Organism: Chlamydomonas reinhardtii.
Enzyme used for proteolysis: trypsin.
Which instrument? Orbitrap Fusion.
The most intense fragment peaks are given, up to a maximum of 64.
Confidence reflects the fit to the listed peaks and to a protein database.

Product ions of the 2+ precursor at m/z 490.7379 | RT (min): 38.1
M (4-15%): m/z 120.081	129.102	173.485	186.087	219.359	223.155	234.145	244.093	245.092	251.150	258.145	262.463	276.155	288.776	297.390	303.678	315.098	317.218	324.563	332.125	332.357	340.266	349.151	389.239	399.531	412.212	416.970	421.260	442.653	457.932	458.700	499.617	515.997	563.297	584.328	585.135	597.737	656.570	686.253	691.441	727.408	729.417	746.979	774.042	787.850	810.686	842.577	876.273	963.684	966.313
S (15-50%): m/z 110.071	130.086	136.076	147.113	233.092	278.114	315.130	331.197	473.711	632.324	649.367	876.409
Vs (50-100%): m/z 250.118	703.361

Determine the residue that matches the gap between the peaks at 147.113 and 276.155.
Peak-to-peak difference 129.042; matches glutamate (E), residue mass 129.043.

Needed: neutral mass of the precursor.
979.461 Da, which is the difference m/z − 1.00728 multiplied by 2.

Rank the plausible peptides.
{"NYANELEK": "near certain, 99%"}

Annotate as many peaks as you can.
mz,ion
703.361,y(6)+
250.118,a(2)+
632.324,y(5)+
136.076,immonium Y
147.113,y(1)+
315.130,internal ANE
130.086,y(1)-NH3+
278.114,b(2)+
244.093,internal NE
258.145,y(2)-H2O+
276.155,y(2)+
389.239,y(3)+
129.102,y(1)-H2O+
186.087,internal AN
349.151,b(3)+
332.125,b(3)-NH3+

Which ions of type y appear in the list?
y1, y2, y3, y5 and y6.

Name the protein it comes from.
GMP synthase [glutamine-hydrolyzing] (CHLRE_02g092900v5, Q84UB2), residues 322 to 329.

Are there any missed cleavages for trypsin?
Missed cleavages: none.

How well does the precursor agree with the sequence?
The m/z calculates to 490.7378, so the error is +0.2 ppm.